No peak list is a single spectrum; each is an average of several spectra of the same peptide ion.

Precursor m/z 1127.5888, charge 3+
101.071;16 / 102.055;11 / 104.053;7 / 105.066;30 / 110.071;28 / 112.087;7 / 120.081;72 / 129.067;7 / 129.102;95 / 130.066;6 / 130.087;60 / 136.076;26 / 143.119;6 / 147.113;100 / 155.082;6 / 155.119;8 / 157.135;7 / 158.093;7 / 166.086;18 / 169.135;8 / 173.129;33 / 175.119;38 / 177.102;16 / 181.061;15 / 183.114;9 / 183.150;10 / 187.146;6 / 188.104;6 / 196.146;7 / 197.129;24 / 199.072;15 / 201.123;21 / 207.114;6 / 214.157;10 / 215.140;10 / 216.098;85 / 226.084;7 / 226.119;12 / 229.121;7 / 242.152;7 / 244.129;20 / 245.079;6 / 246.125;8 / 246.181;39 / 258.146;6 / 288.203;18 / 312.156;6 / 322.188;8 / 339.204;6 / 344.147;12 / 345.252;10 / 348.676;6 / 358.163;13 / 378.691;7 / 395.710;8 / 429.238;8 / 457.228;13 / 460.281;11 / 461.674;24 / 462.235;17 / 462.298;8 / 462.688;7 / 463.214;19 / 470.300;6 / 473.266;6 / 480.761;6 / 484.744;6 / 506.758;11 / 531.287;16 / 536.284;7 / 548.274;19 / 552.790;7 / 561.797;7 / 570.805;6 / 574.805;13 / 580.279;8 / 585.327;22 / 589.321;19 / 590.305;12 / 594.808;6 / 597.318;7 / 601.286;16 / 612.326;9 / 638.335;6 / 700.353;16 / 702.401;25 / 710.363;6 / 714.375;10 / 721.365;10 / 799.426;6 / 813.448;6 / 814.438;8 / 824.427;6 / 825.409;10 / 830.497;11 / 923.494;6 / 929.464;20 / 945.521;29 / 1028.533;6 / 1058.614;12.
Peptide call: SHIWLLVNDDQRLEQM[Oxidation]ISQIDKLEDVVK
ID confidence: 0.80
Other contenders: SHIW[Oxidation]LLVNDDQRLEQMISQIDKLEDVVK (0.10)
Same sequence; the site is what is uncertain.
Protein: Acetolactate synthase isozyme 1 small subunit (ilvN, P0ADF8); Position in protein: 50-77; Taxon: Escherichia coli
Labelled peaks for the leading candidate:
y1	147.113
y2	246.181
y3	345.252
y3²⁺	173.129
y4	460.281
y5	589.321
y6	702.401
y7	830.497
y8	945.521
y8²⁺	473.266
y9	1058.614
y1-H2O	129.102
y1-NH3	130.087
y10-NH3²⁺	585.327
int EDV	344.147
int LED	358.163
int LEDV	457.228
int IDKL	470.300
Q immonium	101.071
E immonium	102.055
M immonium	104.053
H immonium	110.071
R-NH3 immonium	112.087

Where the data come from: Biological source: Escherichia coli. The experiment used HCD for fragmentation.